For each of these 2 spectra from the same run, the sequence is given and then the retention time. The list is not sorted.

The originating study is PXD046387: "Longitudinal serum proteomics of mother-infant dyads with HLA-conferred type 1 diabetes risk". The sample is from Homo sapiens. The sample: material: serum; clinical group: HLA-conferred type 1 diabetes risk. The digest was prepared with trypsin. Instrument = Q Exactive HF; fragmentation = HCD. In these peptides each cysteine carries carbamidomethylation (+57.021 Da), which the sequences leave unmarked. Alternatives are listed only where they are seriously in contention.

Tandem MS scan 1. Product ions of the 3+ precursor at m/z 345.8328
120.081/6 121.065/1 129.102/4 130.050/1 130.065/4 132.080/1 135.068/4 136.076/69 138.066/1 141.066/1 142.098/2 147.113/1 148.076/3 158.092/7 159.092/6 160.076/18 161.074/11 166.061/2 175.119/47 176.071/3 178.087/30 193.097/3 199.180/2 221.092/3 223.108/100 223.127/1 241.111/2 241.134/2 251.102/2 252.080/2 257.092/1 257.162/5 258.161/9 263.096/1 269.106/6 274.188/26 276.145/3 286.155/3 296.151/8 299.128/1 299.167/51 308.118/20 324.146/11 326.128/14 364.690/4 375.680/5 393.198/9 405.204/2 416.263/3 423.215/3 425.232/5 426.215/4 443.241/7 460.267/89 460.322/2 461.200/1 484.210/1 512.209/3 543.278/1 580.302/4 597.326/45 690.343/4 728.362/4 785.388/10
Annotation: 175.119 is y1 +R, 274.188 is y2 +V, 460.267 is y3 +W, 597.326 is y4 +H, 299.167 is y4^2+, 728.362 is y5 +M, 364.690 is y5^2+, 785.388 is y6 +G, 393.198 is y6^2+, 251.102 is b2 +SY, 158.092 is y1-17, 257.162 is y2-17, 443.241 is y3-17, 580.302 is y4-17, 223.108 is a2, 193.097 is YG-28 internal, 221.092 is YG internal, 241.111 is MH-28 internal, 258.161 is WV-28 internal, 269.106 is MH internal, 286.155 is WV internal, 296.151 is HW-28 internal, 324.146 is HW internal, 326.128 is GMH internal, 423.215 is HWV internal, 512.209 is GMHW internal, 136.076 is immonium Y, 159.092 is immonium W
Hits:
* SYGMHWVR 0.99
Eluted at 20.0 min

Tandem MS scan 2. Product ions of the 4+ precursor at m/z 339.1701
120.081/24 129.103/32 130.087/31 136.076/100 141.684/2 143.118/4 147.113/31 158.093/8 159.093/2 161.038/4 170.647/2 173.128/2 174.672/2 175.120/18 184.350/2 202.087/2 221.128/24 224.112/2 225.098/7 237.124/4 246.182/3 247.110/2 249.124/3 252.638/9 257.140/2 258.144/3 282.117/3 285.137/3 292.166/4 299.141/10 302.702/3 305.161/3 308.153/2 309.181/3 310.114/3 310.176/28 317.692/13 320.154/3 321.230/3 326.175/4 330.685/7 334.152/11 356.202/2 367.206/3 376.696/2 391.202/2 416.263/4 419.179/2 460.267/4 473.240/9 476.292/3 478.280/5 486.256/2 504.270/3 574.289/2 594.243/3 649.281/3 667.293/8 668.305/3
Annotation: 147.113 is y1 +K, 310.176 is y2 +Y, 473.240 is y3 +Y, 237.124 is y3^2+, 574.289 is y4 +T, 249.124 is b2 +TF, 667.293 is b6, 334.152 is b6^2+, 129.103 is y1-18, 130.087 is y1-17, 292.166 is y2-18, 649.281 is b6-18, 221.128 is a2, 225.098 is HS internal, 257.140 is FH-28 internal, 285.137 is FH internal, 419.179 is HSHG internal, 120.081 is immonium F, 136.076 is immonium Y
Hits:
* TFHSHGITYYK 0.99
Eluted at 13.2 min